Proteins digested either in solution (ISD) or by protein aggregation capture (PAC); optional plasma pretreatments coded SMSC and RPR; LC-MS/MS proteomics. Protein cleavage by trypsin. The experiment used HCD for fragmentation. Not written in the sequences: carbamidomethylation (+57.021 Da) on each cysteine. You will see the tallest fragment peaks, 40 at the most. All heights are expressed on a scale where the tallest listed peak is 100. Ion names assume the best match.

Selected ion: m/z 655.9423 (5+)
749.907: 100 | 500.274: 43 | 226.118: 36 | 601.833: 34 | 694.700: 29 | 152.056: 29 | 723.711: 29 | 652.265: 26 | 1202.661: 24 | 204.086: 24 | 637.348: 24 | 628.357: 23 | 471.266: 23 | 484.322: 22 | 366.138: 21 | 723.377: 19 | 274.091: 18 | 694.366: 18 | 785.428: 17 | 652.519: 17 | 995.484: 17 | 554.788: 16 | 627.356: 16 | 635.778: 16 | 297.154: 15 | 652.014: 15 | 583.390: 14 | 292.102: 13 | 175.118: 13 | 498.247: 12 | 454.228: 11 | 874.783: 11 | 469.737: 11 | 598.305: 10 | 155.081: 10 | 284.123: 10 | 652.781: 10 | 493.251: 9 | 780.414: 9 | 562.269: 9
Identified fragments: y1 +R at 175.118 | y4 +PVL at 484.322 | y5 +V at 583.390 | y11 at 1202.661 | y11^2 at 601.833 | y12^2 +A at 637.348 | y14^2 +PQ at 749.907 | y14^3 at 500.274 | y15^2 +A at 785.428 | y20^3 at 694.366 | y21^3 +S at 723.377 | b5 at 471.266 | b10^2 at 469.737 | b11 +G at 995.484 | b11^2 at 498.247 | b12^2 +I at 554.788 | b13^2 +S at 598.305 | int(GP) at 155.081 | int(PQ) at 226.118 | int(PGE) at 284.123 | int(QAP) at 297.154 | int(PGEGI) at 454.228 | y20^3+i at 694.700 | y21^3+i at 723.711
Rank 1: RVASGPSPGEGISPQSAQAPQAPGDNHVVPVLR (90%)
Modified residues: none | Formula: C140H227N45O46 | Theoretical neutral mass: 3274.6807 Da | Error: -1.7 ppm | Backbone bonds with an ion: 12 of 32 | Observed mass: 3274.675 Da | Order not fixed by the main ion series: R1-G5, P6-E10, P14-Q18, P20-Q21, P23-V28, P30-L32